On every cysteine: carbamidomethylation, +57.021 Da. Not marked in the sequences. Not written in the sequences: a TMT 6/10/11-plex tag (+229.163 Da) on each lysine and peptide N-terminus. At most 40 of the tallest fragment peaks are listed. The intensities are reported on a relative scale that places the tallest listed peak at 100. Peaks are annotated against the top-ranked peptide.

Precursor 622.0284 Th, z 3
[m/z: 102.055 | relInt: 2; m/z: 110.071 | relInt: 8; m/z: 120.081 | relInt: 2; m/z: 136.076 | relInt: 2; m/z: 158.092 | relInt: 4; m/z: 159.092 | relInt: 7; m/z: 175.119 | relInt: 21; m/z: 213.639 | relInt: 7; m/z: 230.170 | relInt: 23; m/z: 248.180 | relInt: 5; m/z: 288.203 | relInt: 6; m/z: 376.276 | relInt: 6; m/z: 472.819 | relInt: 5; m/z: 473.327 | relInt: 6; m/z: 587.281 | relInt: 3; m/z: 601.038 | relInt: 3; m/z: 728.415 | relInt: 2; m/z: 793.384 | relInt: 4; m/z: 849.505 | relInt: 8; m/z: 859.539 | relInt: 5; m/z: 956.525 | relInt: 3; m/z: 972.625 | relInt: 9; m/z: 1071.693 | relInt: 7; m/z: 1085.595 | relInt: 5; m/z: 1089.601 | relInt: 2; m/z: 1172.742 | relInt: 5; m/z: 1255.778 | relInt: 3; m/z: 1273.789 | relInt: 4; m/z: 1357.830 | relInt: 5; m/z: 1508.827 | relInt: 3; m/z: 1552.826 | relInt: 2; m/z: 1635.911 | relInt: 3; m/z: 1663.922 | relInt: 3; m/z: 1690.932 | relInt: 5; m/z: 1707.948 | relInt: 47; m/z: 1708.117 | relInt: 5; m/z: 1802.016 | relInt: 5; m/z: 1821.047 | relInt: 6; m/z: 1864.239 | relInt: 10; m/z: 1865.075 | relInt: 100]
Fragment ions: 175.119 = y1; 793.384 = y6; 859.539 = b4; 972.625 = b5; 1071.693 = b6; 1172.742 = b7; 1273.789 = b8; 158.092 = y1-NH3; 1255.778 = b8-H2O; 102.055 = imm. E; 159.092 = imm. W; 230.170 = whole tag
Rank 1: NKTGLVTTTWER
Posterior probability: 99%
Formula: C77[13C]8H140N20[15N]2O24; Precursor mass error: +0.7 ppm; Bonds covered: 6 of 11; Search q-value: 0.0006; From protein: DCC-interacting protein 13-beta (APPL2, Q8NEU8); Location: 288-299; Neutral mass: 1863.063 Da; Order not fixed by the main ion series: N1-G4, T9-E11

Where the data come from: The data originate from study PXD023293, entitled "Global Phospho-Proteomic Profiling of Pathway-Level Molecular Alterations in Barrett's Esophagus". Species: Homo sapiens. Conditions of this sample: material: esophageal biopsy; multiplexed: Barrett's esophagus, paired adjacent normal and non-Barrett's control biopsies. Peptides were generated by digestion with trypsin. The mass spectrometer used for acquisition was Q Exactive HF-X. The peak lists were processed by MaxQuant, which moves fragments of known charge to their 1+ m/z.